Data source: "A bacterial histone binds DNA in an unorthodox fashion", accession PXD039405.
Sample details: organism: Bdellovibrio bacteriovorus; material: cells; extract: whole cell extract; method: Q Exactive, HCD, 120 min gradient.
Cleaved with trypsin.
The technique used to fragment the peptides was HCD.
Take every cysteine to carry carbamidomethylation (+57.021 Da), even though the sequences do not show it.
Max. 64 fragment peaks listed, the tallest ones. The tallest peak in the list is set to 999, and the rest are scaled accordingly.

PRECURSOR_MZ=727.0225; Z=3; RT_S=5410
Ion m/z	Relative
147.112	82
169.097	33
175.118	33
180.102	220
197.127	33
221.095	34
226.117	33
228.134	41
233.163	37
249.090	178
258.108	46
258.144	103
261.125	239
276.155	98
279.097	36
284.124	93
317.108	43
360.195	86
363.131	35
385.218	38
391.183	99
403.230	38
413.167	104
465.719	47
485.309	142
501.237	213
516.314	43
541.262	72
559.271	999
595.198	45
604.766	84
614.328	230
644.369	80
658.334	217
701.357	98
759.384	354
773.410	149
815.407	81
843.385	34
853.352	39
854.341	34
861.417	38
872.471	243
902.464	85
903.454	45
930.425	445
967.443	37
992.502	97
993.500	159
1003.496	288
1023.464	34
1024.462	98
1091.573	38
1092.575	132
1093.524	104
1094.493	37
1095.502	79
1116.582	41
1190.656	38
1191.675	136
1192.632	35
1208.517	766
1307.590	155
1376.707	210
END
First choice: RNTELSNDYDVLTVPADEK
Match confidence: almost certain, 99%
Next best: none in contention
Modified residues: none
Monoisotopic mass: 2178.0441 Da
Matched intensity: 58%
Backbone bonds with an ion: 13 of 18
Organism: Bdellovibrio bacteriovorus
Neutral mass: 2178.046 Da
Annotated peaks:
- 147.112: y1+
- 169.097: int PA
- 197.127: int VP
- 258.144: y2-H2O+
- 276.155: y2+
- 279.097: int DY
- 284.124: int PAD
- 317.108: int SND
- 391.183: y3+
- 413.167: int PADE
- 465.719: b8++
- 501.237: b4+
- 541.262: y5-H2O+
- 559.271: y5+
- 604.766: b10++
- 614.328: b5+
- 658.334: y6+
- 701.357: b6+
- 759.384: y7+
- 815.407: b7+
- 872.471: y8+
- 930.425: b8+
- 1208.517: b10+
- 1307.590: b11+
Probably co-isolated: M(+15.99)TNLSLKPYLTEEQIQQK (3+), giving b2+ 249.090, b3+ 363.131, y3+ 403.230, y4+ 516.314, y5+ 644.369, y6+ 773.410, y9+ 1116.582, y11+ 1376.707